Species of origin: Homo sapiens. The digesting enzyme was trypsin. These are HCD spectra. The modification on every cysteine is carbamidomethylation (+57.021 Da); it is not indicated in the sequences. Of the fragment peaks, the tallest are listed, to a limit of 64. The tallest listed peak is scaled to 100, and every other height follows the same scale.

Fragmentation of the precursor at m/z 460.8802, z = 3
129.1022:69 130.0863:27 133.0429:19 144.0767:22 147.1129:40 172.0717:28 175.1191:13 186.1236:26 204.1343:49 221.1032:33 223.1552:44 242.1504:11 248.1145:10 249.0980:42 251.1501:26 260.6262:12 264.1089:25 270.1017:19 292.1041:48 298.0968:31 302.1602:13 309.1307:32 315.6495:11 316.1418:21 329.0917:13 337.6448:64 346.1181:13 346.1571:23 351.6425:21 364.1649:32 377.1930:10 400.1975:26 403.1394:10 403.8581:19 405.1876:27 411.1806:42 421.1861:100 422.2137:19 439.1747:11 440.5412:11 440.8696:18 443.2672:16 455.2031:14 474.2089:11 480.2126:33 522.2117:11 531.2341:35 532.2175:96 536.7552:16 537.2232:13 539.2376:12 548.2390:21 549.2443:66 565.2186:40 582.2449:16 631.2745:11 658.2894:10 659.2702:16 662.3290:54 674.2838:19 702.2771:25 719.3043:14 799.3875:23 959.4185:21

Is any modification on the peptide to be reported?
Yes, it carries carbamylation on the N-terminus.

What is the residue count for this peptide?
11 amino acid residues.

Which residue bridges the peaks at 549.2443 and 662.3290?
gap=113.0847; residue=leucine or isoleucine (L/I); residue mass=113.0841

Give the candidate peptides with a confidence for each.
(carb)-QHICHIQGCGK
Est. probability: 99%

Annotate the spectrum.
147.11: y1, 204.13: y2, 364.16: y3, 421.19: y4, 549.24: y5, 662.33: y6, 799.39: y7, 400.20: y7 2+, 959.42: y8, 480.21: y8 2+, 536.76: y9 2+, 403.86: y10 3+, 172.07: b1, 309.13: b2, 422.21: b3, 582.24: b4, 719.30: b5, 129.10: y1-H2O, 130.09: y1-NH3, 186.12: y2-H2O, 346.16: y3-H2O, 532.22: y5-NH3, 292.10: b2-NH3, 405.19: b3-NH3, 565.22: b4-NH3, 702.28: b5-NH3, 351.64: b5-NH3 2+, 144.08: a1, 455.20: prec-NH3 3+, 223.16: int. HI-CO, 242.15: int. IQ, 251.15: int. HI, 270.10: int. CH-CO, 298.10: int. CH, 346.12: int. QGC, 403.14: int. QGCG, 411.18: int. HIC, 539.24: int. CHIQ, 548.24: int. HICH, 133.04: Imm-C(cam)